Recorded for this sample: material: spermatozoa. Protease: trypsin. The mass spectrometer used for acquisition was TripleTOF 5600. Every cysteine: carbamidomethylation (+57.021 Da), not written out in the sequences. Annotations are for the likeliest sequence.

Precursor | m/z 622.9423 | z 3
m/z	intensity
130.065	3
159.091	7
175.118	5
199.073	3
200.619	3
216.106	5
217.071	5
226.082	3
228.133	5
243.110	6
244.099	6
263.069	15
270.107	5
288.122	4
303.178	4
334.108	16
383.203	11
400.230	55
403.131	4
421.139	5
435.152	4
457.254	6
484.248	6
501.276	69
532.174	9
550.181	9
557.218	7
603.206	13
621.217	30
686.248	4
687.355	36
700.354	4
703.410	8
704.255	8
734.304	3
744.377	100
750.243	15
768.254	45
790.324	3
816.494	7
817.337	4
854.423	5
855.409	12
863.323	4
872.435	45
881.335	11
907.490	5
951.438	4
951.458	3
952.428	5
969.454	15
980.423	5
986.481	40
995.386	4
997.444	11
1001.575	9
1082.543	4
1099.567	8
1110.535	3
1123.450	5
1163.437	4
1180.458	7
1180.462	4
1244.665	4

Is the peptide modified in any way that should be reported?
Yes, the peptide has oxidation on M1 and oxidation on M7.

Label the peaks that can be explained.
m/z 744.38: y6
m/z 501.28: y4
m/z 400.23: y3
m/z 872.44: y7
m/z 768.25: b7
m/z 986.48: y8
m/z 687.36: y5
m/z 621.22: b6
m/z 334.11: b3
m/z 263.07: b2
m/z 969.45: y8-NH3
m/z 750.24: b7-H2O
m/z 603.21: b6-H2O
m/z 855.41: y7-NH3
m/z 881.34: b8
m/z 383.20: y3-NH3
m/z 532.17: b5-H2O
m/z 550.18: b5
m/z 1099.57: y9
m/z 704.26: b7-CH4SO
m/z 159.09: imm. W
m/z 557.22: b6-CH4SO
m/z 484.25: y4-NH3
m/z 243.11: internal-NQ
m/z 175.12: y1
m/z 421.14: b4
m/z 1123.45: b10
m/z 854.42: y7-H2O
m/z 228.13: internal-IN
m/z 270.11: b3-CH4SO
m/z 1082.54: y9-NH3
m/z 1180.46: b11
m/z 863.32: b8-H2O
m/z 303.18: y2
m/z 995.39: b9
m/z 435.15: internal-SEAM(ox)
m/z 817.34: b8-CH4SO
m/z 403.13: b4-H2O
m/z 1163.44: b11-NH3
m/z 199.07: b2-CH4SO
m/z 200.62: y3(2+)

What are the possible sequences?
M(ox)DASEAM(ox)INQGWTPQR (confidence 0.99)

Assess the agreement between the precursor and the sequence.
The calculated m/z comes out at 622.9418, for an error of +0.8 ppm.